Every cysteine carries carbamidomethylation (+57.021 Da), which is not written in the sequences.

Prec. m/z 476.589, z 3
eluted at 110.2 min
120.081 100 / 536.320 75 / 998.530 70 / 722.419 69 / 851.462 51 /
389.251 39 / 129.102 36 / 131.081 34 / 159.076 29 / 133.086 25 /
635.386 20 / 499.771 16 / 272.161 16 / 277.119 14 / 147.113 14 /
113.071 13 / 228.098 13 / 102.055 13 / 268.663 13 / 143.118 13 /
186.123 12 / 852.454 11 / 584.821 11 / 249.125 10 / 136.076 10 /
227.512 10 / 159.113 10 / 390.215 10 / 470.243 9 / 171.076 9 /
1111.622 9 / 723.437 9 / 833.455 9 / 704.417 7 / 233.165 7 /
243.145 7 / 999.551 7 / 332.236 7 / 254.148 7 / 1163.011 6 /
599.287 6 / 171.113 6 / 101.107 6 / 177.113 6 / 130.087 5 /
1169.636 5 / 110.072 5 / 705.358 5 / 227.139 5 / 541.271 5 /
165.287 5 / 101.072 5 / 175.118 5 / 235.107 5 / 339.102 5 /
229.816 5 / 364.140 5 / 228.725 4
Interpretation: ASTGLFESVFGGKK
Certainty: 0.99
Modifications: none; Elemental formula: C65H102N16O20; Calculated mass: 1426.7456 Da; Intensity explained: 76%; Bonds covered: 10 of 13; Organism: Saccharomyces cerevisiae; Measured neutral mass: 1426.745 Da
Explained peaks:
147.113	y1+
389.251	y4+
536.320	y5+
268.663	y5++
635.386	y6+
722.419	y7+
851.462	y8+
998.530	y9+
499.771	y9++
1111.622	y10+
584.821	y11++
390.215	y11+++
159.076	b2+
129.102	y1-H2O+
130.087	y1-NH3+
704.417	y7-H2O+
833.455	y8-H2O+
131.081	a2+
143.118	internal GL-CO
171.113	internal GL
186.123	internal GK
243.145	internal GGK
249.125	internal FE-CO
254.148	internal TGL-H2O
272.161	internal TGL
277.119	internal FE
101.107	Imm-K
102.055	Imm-E
120.081	Imm-F

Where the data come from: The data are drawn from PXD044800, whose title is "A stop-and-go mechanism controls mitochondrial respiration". The analysed material came from Saccharomyces cerevisiae. Sample conditions: material: mitochondria. The sample was digested using trypsin. Instrument = Orbitrap Exploris 480.